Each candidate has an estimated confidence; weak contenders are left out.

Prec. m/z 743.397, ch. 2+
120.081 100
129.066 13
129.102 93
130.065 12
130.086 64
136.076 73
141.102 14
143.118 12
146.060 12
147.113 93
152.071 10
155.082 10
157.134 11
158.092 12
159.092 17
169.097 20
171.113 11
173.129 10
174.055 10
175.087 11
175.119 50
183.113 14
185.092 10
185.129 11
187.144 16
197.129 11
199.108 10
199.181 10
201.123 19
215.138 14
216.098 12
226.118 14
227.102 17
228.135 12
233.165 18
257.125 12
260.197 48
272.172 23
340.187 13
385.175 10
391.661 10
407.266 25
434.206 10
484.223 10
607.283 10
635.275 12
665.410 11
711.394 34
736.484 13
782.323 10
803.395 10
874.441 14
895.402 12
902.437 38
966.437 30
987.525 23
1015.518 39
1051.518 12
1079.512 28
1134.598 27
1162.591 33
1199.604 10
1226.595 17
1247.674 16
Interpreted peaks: 120.081 = F immonium, 129.102 = y1-H2O, 130.086 = y1-NH3, 136.076 = Y immonium, 147.113 = y1, 260.197 = y2, 391.661 = b6++, 407.266 = y3, 607.283 = a5, 635.275 = b5, 711.394 = precursor-CH4SO++, 782.323 = b6, 895.402 = b7, 902.437 = b8-CH4SO, 966.437 = b8, 1015.518 = b9-CH4SO, 1079.512 = b9, 1162.591 = b10-CH4SO, 1226.595 = b10, 1247.674 = y10-H2O
Interpretation: YGREEM[Oxidation]LALFLK - 0.99
PTMs: oxidation on M6
Elemental formula: C68H108N16O19S
Calculated monoisotopic mass: 1484.7697 Da
Matched intensity: 56%
From protein: GRB10-interacting GYF protein 2 (GIGYF2, Q6Y7W6)
Residues: 43-54
Species: Homo sapiens
Precursor neutral mass: 1484.779 Da
Stretches of unproven order: Y1-E5

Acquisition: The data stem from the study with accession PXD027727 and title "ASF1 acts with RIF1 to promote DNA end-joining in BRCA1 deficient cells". The sample material stems from Homo sapiens. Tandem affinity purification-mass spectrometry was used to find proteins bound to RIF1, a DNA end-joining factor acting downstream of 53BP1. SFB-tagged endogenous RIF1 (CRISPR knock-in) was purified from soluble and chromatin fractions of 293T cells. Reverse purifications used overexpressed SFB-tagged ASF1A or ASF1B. The sample: strain: HEK293T; material: cells; genotype: overexpression of SFB-tagged ASF1B; treatment: bait: SFB-ASF1B; extract: tandem affinity purification. The protein sample was treated with trypsin for digestion. The fragmentation method was HCD, and the measurements were made on Q Exactive HF.